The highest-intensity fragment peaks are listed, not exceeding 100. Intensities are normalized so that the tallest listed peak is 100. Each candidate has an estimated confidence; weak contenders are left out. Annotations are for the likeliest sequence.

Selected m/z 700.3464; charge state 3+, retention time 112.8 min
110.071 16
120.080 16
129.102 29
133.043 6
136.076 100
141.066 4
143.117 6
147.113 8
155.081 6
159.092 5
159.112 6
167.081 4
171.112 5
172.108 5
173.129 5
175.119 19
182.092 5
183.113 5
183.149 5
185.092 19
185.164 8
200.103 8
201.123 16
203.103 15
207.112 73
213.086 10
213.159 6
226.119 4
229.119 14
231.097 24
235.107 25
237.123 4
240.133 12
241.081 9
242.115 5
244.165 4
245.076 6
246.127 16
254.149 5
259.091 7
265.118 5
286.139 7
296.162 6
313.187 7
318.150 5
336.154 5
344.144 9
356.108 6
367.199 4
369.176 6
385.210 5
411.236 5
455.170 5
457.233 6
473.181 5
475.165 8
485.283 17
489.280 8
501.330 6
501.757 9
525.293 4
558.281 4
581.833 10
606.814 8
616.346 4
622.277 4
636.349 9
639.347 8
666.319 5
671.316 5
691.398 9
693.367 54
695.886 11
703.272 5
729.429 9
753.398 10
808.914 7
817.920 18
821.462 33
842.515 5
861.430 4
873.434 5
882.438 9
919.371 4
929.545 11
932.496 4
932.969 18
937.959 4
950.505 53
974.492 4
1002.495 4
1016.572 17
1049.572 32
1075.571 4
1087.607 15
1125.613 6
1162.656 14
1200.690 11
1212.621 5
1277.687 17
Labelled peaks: y1 175.12, y4 489.28, y5 636.35, y6 693.37, y7 821.46, y7^2+ 411.24, y8 950.51, y9 1049.57, y9^2+ 525.29, y10 1162.66, y10^2+ 581.83, y11 1277.69, y11^2+ 639.35, y12^2+ 695.89, y13^2+ 753.40, y14^2+ 817.92, y15^2+ 882.44, y16^2+ 932.97, b2 235.11, b3 336.15, y8-H2O 932.50, y14-H2O^2+ 808.91, y15-H2O^2+ 873.43, b3-H2O 318.15, b8-H2O 919.37, a2 207.11, internal LV-CO 185.16, internal DL-CO 201.12, internal TE-CO 203.10, internal TE-H2O 213.09, internal LV 213.16, internal DL 229.12, internal TE 231.10, internal YT-CO 237.12, internal EE-H2O 241.08, internal ED 245.08, internal EE 259.09, internal YT 265.12, internal DLD 344.14, internal TEED 475.17, Imm-F 120.08, Imm-Y 136.08
Top hit: AYTEEDLDLVEKGFSNLR
Assignment confidence: near certain
Chemical formula: C92H143N23O33; Monoisotopic mass: 2098.0219 Da; Mass error: -2.1 ppm; Backbone bonds with an ion: 14 of 17; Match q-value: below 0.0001; Protein match: C-1-tetrahydrofolate synthase, cytoplasmic (Mthfd1, Q922D8); Protein positions: 722-739; Precursor neutral mass: 2098.017 Da; Order not shown by the fragments: A1-Y2, S15-L17
Probably mixed in: QALASSILDQVVR, charge 2, m/z 700.40; its peaks: b2 200.10, b3 313.19, y6 729.43, y8 929.55, y9 1016.57, y10 1087.61, y11 1200.69

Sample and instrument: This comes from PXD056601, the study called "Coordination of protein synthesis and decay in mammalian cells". The sample was prepared from Mus musculus. Enzymatic digestion was performed using trypsin. Which instrument and fragmentation? Orbitrap Exploris 480 and HCD.